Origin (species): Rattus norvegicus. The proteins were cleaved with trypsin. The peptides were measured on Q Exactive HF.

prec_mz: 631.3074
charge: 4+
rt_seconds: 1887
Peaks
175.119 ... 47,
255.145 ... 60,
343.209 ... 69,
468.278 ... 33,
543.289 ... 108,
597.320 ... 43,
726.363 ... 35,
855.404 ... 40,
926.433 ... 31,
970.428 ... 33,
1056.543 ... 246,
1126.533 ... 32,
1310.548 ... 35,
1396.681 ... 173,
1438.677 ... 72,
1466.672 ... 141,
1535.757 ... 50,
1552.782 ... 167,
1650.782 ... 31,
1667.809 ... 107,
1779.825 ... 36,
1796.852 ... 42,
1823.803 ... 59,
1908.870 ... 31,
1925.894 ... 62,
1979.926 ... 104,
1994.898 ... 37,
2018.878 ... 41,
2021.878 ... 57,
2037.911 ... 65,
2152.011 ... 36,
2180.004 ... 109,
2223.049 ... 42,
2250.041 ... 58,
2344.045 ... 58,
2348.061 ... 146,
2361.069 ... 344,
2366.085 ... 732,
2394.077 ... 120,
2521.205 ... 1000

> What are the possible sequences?
1. [+304.2071]-YEEEDRPNEIREDAEAPR (firm, 99%)

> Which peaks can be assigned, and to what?
y1 175.119, y2-NH3 255.145, y3 343.209, b1 468.278, y5 543.289, b2 597.320, b3 726.363, b4 855.404, y8-NH3 926.433, b5 970.428, y9 1056.543, b6 1126.533, y12 1396.681, a9 1438.677, b9 1466.672, y13-NH3 1535.757, y13 1552.782, y14-NH3 1650.782, y14 1667.809, y15-NH3 1779.825, y15 1796.852, y16-NH3 1908.870, y16 1925.894, b13 1979.926, y17-NH3 2037.911, a15 2152.011, b15 2180.004

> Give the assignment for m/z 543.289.
The signal at m/z 543.289 corresponds to y5, namely the last 5 residues (AEAPR), charge 1+.

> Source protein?
CXADR-like membrane protein (Clmp, Q8K1G0), residues 263 to 280.